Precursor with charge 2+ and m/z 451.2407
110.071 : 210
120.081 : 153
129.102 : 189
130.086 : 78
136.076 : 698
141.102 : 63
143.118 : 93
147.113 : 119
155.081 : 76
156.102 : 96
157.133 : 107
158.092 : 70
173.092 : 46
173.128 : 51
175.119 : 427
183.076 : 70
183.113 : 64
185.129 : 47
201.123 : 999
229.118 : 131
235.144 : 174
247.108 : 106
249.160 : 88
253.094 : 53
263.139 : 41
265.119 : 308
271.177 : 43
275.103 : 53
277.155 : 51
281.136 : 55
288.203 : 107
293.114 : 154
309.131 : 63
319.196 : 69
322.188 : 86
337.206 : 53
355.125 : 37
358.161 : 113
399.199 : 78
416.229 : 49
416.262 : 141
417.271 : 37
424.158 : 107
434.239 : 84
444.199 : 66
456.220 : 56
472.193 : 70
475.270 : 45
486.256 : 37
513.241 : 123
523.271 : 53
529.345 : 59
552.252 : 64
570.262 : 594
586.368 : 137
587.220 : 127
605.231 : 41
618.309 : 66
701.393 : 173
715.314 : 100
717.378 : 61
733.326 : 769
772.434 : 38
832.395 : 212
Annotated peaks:
y1-NH3: 158.092
a2: 173.092
y1: 175.119
b2-H2O: 183.076
y2-NH3: 271.177
y2: 288.203
b4-H2O: 355.125
y3: 416.262
y4: 529.345
y5: 586.368
y6: 701.393
y7: 772.434
Interpretation: EADGLQLR - 0.99
PTMs: none; Formula: C37H64N12O14; Calculated mass: 900.4665 Da; Precursor mass error: +0.4 ppm; Bonds covered: 7 of 7; Precursor neutral mass: 900.467 Da
Further peaks fit a co-eluting peptide: DIEYVYGGGHDK (3+, m/z 451.54): y1 147.113, b2 229.118, b3 358.161, y3 399.199, y4 456.220, y5 513.241, y6 570.262, y7 733.326, y8 832.395

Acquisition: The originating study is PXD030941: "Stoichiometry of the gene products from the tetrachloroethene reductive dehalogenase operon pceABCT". The proteins were cleaved with trypsin. The mass spectrometer was Orbitrap Exploris 480.